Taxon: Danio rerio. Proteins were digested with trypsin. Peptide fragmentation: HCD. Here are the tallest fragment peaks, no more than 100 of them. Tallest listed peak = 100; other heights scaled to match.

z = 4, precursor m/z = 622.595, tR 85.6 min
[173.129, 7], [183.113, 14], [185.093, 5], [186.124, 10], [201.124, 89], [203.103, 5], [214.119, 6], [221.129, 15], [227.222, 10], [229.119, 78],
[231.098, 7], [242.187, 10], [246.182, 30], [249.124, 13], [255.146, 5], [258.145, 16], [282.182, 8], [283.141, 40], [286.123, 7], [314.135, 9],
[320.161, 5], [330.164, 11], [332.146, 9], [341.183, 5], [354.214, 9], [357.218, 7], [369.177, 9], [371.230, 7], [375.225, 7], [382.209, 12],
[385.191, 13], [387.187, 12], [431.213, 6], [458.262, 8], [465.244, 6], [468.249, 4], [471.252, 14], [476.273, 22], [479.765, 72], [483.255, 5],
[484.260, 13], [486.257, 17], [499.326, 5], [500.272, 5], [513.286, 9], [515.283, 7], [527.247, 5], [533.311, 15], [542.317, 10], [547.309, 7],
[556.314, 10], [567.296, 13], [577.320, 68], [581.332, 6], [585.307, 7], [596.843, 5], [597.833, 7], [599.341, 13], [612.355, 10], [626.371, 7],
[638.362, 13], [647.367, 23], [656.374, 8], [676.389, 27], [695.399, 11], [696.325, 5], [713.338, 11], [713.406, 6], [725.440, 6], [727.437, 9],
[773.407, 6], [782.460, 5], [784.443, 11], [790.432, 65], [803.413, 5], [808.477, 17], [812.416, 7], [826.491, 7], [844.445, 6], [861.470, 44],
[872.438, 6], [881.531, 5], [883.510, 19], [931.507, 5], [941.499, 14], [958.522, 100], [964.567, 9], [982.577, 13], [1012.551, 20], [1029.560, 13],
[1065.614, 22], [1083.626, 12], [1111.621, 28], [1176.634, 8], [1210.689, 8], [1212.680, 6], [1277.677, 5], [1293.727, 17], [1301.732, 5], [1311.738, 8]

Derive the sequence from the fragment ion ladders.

The precursor appears at m/z 622.595 with charge 4+; its neutral mass is 2486.351 Da.

y-ion series, C-terminus onward, starting at 19.018 (water plus a proton):
y2 246.182: +227.164 = a mass that would fit K + V
y3 375.225: +129.043 = E
y4 476.273: +101.048 = T
y5 577.320: +101.047 = T
y6 676.389: +99.069 = V
y7 790.432: +114.043 = N
y8 861.470: +71.038 = A
y9 958.522: +97.052 = P
y10 1029.560: +71.038 = A
y11 1176.634: +147.074 = F
y12 1277.677: +101.043 = T
The whole peptide (MH+) lies 1209.68 above the last y ion, matching a stretch of undetermined residues

b series, N-terminal residue first, counted from a proton (1.007):
b2 229.119: +228.112 = a mass that would fit D + L/I, or E + V, or M + P
b3 330.164: +101.045 = T
b4 387.187: +57.023 = G
b5 486.257: +99.070 = V
b6 599.341: +113.084 = L/I
b7 727.437: +128.096 = K
b? 1012.551: +285.114 = a stretch of undetermined residues
b? 1111.621: +99.070 = V
b? 1210.689: +99.068 = V
b? 1311.738: +101.049 = T

What the steps support is <228.112>TGVLK<285.114>VVTFAPANVTTE<227.164>; they leave the rest open. Read L as L or I.

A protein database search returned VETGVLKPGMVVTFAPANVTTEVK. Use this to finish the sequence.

The gap of 228.112 is VE, calculated 228.111.
The gap of 285.114 is PGM, calculated 285.115.
The gap of 227.164 is VK, calculated 227.163.
Peptide mass: 2486.345 Da (calculated).

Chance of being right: 0.99
Marked peaks:
958.522	y9
201.124	a2
229.119	b2
479.765	y9^2+
577.320	y5
790.432	y7
861.470	y8
283.141	PAN internal
246.182	y2
1111.621	b11
676.389	y6
647.367	b13-H2O^2+
476.273	y4
1012.551	b10
486.257	b5
1293.727	b13-H2O
258.145	TGV internal
221.129	TF-CO internal
471.252	y9-NH3^2+
941.499	y9-NH3
385.191	PGMV internal
484.260	PGMVV internal
249.124	TF internal
599.341	b6
1029.560	y10
387.187	b4
382.209	PANV internal
1083.626	a11
330.164	b3
242.187	LK internal
556.314	b11^2+
186.124	NV-CO internal
369.177	b4-H2O
332.146	TTE internal
727.437	b7
314.135	TTE-H2O internal
458.262	y4-H2O
656.374	b13^2+
1176.634	y11
1311.738	b13
1210.689	b12
357.218	y3-H2O
585.307	PGMVVT internal
286.123	PGM internal
515.283	y10^2+
547.309	b11-H2O^2+
231.098	ET internal
371.230	TGVL internal
375.225	y3
844.445	y8-NH3
581.332	b6-H2O
773.407	y7-NH3
214.119	NV internal
431.213	VTTE internal
320.161	TFA internal
185.093	TT-H2O internal
483.255	PANVT internal
596.843	b12-H2O^2+
203.103	TT internal
1277.677	y12
468.249	b5-H2O